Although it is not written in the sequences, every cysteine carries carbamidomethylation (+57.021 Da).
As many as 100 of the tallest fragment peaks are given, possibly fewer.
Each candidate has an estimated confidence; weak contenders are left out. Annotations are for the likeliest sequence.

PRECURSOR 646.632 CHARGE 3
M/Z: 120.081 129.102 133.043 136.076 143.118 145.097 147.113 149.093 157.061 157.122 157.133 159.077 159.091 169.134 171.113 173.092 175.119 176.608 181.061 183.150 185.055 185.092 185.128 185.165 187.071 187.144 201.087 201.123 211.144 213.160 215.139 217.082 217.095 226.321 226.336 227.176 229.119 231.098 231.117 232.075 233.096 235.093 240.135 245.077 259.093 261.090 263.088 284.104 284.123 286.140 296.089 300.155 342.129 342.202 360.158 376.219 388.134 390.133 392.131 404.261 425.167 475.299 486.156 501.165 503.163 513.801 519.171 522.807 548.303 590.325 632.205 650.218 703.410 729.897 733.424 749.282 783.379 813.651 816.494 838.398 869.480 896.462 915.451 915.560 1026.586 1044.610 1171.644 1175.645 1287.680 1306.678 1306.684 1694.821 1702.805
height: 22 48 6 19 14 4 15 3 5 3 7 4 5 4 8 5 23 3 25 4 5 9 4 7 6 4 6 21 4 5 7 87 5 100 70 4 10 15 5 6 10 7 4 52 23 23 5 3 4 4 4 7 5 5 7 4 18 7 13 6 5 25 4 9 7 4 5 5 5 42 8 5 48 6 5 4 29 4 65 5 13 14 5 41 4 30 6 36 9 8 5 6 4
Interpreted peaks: 175.119 [y1 +R], 404.261 [y3 +TK], 475.299 [y4 +A], 590.325 [y5 +D], 703.410 [y6 +L], 816.494 [y7 +L], 915.560 [y8 +V], 1044.610 [y9 +E], 522.807 [y9^2], 1175.645 [y10 +M], 1306.684 [y11 +M], 245.077 [b2 +DE], 503.163 [b4 +EE], 632.205 [b5 +E], 1026.586 [y9-H2O], 513.801 [y9-H2O^2], 838.398 [y14-H2O^2], 217.082 [a2], 300.155 [int. LDA], 342.202 [int. EVL], 360.158 [int. MEV], 388.134 [int. EEE], 390.133 [int. EEM], 392.131 [int. EMM]
First choice: DEEEEMMEVLLDATKR
Reliability: 99%
Not ruled out: none
Mods: none
Chemical formula: C79H132N20O32S2
Backbone bonds with an ion: 12 of 15
From protein: Tenascin-R (Tnr, Q05546)
Organism: Rattus norvegicus
Stretches of unproven order: D1-E2, T14-K15

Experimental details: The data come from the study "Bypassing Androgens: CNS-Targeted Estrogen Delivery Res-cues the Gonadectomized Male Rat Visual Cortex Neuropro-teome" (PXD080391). Sample source (organism): Rattus norvegicus. The study asks how androgen deprivation by orchiectomy changes the visual cortex proteome of male Brown Norway rats. It also tests whether brain-targeted estradiol delivery from DHED prodrug eye drops reverses these changes. The discovery comparison is intact (naive) versus orchiectomized rats, n=5 each; a second set compares orchiectomized rats given DHED or vehicle eye drops for 21 days. Sample conditions: strain: Brown Norway; material: visual cortex; treatment: orchiectomy. Protein digestion was performed with trypsin. These spectra were measured on Orbitrap Exploris 480.